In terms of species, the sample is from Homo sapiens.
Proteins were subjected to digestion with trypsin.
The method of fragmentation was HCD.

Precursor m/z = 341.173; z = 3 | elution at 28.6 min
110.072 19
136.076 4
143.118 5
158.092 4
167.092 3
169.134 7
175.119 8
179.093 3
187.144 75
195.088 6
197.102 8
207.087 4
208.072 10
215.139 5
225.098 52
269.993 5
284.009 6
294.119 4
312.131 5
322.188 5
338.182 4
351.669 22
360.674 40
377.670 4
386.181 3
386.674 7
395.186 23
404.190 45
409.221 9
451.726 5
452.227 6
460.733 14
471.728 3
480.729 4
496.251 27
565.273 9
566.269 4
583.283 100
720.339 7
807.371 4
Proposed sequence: TLSHSSSFR
Reliability: 0.99
Modifications: none | Monoisotopic mass: 1020.4989 Da | Share of listed intensity explained: 87% | Protein: Zinc finger protein 563 (ZNF563, Q8TA94) | Residues: 373-381 | Observed mass: 1020.497 Da | Residues whose order the peaks leave open: none
Fragment annotation: 175.119: y1+, 322.188: y2+, 409.221: y3+, 496.251: y4+, 583.283: y5+, 720.339: y6+, 360.674: y6++, 807.371: y7+, 404.190: y7++, 460.733: y8++, 215.139: b2+, 158.092: y1-NH3+, 565.273: y5-H2O+, 351.669: y6-H2O++, 395.186: y7-H2O++, 451.726: y8-H2O++, 187.144: a2+, 197.102: internal SH-CO, 207.087: internal SH-H2O, 225.098: internal SH, 294.119: internal SHS-H2O, 312.131: internal SHS, 338.182: internal LSH, 110.072: imm H, 452.227: y8-H2O++ iso1